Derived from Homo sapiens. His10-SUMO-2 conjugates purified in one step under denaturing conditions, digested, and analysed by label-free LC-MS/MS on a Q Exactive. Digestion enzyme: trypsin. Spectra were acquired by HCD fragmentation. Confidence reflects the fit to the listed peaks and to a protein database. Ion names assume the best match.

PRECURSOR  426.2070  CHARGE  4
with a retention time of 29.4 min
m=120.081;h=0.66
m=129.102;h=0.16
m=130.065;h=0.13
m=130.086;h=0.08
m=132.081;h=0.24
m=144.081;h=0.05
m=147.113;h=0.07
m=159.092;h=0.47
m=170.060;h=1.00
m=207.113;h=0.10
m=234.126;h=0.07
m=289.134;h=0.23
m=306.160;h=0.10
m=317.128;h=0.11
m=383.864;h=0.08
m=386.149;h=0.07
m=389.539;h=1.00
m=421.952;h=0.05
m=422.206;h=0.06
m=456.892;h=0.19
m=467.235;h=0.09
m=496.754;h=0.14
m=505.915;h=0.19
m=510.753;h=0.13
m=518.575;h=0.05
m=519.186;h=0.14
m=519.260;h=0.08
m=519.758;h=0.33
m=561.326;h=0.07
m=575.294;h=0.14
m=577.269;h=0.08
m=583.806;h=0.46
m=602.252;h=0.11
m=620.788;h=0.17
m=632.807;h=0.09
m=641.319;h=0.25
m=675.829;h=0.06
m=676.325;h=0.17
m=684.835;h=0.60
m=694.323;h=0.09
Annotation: y1 (147.113); y9^2+ (583.806); y9^3+ (389.539); y10^2+ (641.319); y11^2+ (684.835); y11^3+ (456.892); y12^3+ (505.915); y1-H2O (129.102); y1-NH3 (130.086); y9-NH3^2+ (575.294); y10-NH3^2+ (632.807); y11-H2O^2+ (675.829); y11-NH3^2+ (676.325); a2 (306.160); precursor-NH3^4+ (421.952); F immonium (120.081); W immonium (159.092); precursor-NH3^4+ 13C (422.206)
Proposed peptides:
1. WFSDTRYNQRNSK (highly likely, 90%)
PTMs: none; Formula: C74H108N24O23; Calculated mass: 1700.8019 Da; Mass error: -1.8 ppm; Matched intensity: 57%; Bond coverage: 5 of 12; Protein's organism: Homo sapiens; Measured neutral mass: 1700.799 Da; Order not shown by the fragments: T5-S12